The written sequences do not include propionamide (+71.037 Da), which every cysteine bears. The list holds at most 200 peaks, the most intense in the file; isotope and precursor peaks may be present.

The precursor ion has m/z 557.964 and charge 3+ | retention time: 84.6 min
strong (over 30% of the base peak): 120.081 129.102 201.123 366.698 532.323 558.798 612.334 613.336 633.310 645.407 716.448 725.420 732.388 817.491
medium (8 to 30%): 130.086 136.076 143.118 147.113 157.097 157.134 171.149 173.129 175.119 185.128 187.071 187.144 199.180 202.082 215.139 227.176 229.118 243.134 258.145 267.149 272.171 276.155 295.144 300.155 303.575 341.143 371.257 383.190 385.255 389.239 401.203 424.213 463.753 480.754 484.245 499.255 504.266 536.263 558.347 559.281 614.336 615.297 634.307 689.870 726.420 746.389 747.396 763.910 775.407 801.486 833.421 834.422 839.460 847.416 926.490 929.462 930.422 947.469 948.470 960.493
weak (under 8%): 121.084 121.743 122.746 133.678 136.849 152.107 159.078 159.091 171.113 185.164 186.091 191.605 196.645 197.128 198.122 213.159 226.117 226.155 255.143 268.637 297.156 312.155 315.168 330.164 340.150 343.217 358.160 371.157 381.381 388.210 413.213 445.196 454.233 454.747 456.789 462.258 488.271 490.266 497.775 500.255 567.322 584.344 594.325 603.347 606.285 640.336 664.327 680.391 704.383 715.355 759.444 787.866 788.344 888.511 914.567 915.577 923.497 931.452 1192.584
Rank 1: KPSGELLNSLEDLEK - very strong
Modified residues: none
Molecular formula: C72H122N18O27
Share of listed intensity explained: 38%
Bond coverage: 12 of 14
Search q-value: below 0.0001
Measured neutral mass: 1670.870 Da
Residues whose order the peaks leave open: K1-P2, G4-E5
What each peak is: y1 147.113; y2 276.155; y3 389.239; y4 504.266; y5 633.310; y6 746.389; y7 833.421; y8 947.469; b2 226.155; b3++ 157.097; b5 499.255; b6 612.334; b7 725.420; b8 839.460; b9 926.490; b9++ 463.753; y1-H2O 129.102; y1-NH3 130.086; y2-H2O 258.145; y5-H2O 615.297; y8-H2O 929.462; y13-NH3++ 715.355; b6-H2O 594.325; b9-H2O++ 454.747; b13-H2O++ 689.870; internal LNS-H2O 297.156; internal GEL 300.155; internal SLE-H2O 312.155; internal LNS 315.168; internal SLE 330.164; internal LED-H2O 340.150; internal LED 358.160; internal PSGE 371.157; internal SLED 445.196; b5 iso1 500.255; b6 iso1 613.336; b6 iso2 614.336; y5 iso1 634.307; b7 iso1 726.420; y6 iso1 747.396; y7 iso1 834.422; y8 iso1 948.470

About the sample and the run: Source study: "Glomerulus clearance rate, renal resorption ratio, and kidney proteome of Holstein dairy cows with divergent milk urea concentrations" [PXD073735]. The biological source of the sample is Bos taurus. Recorded for this sample: strain: German Holstein; material: kidney cortex and medulla; medium: total mixed ration, 15% crude protein. The sample was digested using trypsin. The measurements were made on Q Exactive HF.